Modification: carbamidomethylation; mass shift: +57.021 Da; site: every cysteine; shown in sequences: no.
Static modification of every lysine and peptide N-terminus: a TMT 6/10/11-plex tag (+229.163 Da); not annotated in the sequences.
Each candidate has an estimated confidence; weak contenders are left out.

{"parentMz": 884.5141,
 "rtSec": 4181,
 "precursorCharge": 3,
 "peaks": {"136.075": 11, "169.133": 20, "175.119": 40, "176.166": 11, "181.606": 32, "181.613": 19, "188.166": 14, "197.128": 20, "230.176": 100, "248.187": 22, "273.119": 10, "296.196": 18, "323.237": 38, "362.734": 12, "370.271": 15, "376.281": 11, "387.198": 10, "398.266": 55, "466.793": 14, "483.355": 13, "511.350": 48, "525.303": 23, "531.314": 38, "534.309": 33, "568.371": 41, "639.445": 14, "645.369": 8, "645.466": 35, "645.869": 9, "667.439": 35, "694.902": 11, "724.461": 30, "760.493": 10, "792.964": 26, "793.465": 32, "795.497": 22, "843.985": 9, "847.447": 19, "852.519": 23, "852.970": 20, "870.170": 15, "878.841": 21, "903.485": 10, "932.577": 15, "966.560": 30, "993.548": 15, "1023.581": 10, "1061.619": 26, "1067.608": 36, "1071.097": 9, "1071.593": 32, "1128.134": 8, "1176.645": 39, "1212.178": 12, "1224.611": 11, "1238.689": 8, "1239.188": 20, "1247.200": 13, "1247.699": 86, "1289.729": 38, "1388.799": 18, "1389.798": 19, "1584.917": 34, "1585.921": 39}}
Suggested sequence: PAIGVGAGNTPVVIDETADIKR
Assignment confidence: firm, 99%
Modifications: only the fixed ones
Monoisotopic mass: 2650.5060 Da
Explained intensity: 62%
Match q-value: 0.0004
From protein: Bifunctional aldehyde-alcohol dehydrogenase AdhE (adhE, P0A9Q8)
Location: 208-229
Order not shown by the fragments: P1-A2, P11-V12, T17-A18, I20-K21
Interpreted peaks: 169.133 int. PV-28, 175.119 y1, 197.128 int. PV, 273.119 int. GNT, 296.196 int. PVV, 323.237 y3^2, 370.271 a2, 398.266 b2, 466.793 y6^2, 483.355 a3, 511.350 b3, 531.314 y7^2, 568.371 b4, 639.445 a5, 645.369 y9^2, 645.466 y3, 645.869 y9^2 13C, 667.439 b5, 694.902 y10^2, 724.461 b6, 760.493 y4, 792.964 y12^2, 793.465 y12^2 13C, 795.497 b7, 852.519 b8, 878.841 prec-17^3, 932.577 y6, 966.560 b9, 1061.619 y7, 1067.608 b10, 1071.097 y19^2, 1176.645 y8, 1289.729 y9, 1388.799 y10, 1389.798 y10 13C, 1584.917 y12, 1585.921 y12 13C

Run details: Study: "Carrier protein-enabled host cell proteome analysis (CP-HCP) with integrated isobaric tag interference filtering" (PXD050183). The analysed material came from Escherichia coli. The proteins were cleaved with trypsin. Instrument and fragmentation method: Orbitrap Fusion, HCD.